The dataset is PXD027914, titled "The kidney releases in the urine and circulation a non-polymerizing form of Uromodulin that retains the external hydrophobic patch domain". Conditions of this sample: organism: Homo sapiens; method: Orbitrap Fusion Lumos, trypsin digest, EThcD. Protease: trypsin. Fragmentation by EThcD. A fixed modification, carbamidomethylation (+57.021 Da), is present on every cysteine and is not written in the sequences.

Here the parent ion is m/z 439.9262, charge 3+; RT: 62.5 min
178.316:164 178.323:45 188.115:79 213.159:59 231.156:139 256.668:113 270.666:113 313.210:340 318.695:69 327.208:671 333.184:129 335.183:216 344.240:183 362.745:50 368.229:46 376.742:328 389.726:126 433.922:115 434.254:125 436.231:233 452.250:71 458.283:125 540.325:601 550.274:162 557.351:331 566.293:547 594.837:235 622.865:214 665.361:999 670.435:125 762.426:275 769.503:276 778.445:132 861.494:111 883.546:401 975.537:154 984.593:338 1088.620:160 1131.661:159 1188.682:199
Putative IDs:
1. GRLNVLVNTFGK: firm, 99%
Formula: C59H100N18O16
Theoretical neutral mass: 1316.7565 Da
Precursor mass error: +0.2 ppm
Share of listed intensity explained: 82%
Bonds covered: 11 of 11
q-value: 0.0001
Order not fixed by the main ion series: none
Interpreted peaks: 188.115 z2, 213.159 int VL, 231.156 c2, 270.666 b5^2+, 318.695 b6-NH3^2+, 333.184 y6^2+, 335.183 z3, 344.240 c3, 368.229 b7-NH3^2+, 376.742 b7^2+, 389.726 y7^2+, 433.922 prec-H2O^3+, 434.254 prec-NH3^3+, 436.231 z4, 452.250 y4, 458.283 c4, 540.325 b5, 550.274 z5, 557.351 c5, 566.293 y5, 622.865 z11^2+, 665.361 y6, 670.435 c6, 762.426 z7, 769.503 c7, 778.445 y7, 861.494 z8, 883.546 c8, 975.537 z9, 984.593 c9, 1088.620 z10, 1131.661 c10, 1188.682 c11